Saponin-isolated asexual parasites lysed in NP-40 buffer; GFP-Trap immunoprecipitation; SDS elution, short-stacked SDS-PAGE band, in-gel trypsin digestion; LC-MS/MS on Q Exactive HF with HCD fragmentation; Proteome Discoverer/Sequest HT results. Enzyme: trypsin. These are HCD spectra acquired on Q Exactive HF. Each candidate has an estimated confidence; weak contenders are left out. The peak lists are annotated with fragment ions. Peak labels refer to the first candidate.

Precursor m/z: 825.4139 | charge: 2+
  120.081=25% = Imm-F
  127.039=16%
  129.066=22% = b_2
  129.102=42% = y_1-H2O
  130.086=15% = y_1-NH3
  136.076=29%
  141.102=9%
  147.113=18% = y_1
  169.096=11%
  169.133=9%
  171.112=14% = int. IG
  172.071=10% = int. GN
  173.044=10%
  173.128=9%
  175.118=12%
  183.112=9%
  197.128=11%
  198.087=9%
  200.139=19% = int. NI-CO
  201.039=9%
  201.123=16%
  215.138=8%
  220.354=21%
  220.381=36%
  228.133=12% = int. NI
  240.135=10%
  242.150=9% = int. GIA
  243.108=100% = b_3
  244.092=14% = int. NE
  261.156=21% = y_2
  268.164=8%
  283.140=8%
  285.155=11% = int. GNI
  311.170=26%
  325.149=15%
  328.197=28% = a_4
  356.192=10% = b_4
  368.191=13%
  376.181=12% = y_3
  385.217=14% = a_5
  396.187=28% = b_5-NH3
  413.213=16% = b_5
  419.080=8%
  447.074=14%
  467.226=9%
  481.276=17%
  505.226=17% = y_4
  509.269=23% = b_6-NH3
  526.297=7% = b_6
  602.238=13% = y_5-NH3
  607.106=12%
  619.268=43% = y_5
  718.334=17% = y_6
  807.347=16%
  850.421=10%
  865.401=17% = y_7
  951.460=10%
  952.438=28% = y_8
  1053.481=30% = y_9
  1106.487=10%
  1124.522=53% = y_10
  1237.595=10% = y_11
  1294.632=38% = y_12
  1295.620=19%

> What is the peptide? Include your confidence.
AGNIGIATSFVNEDNK (99%)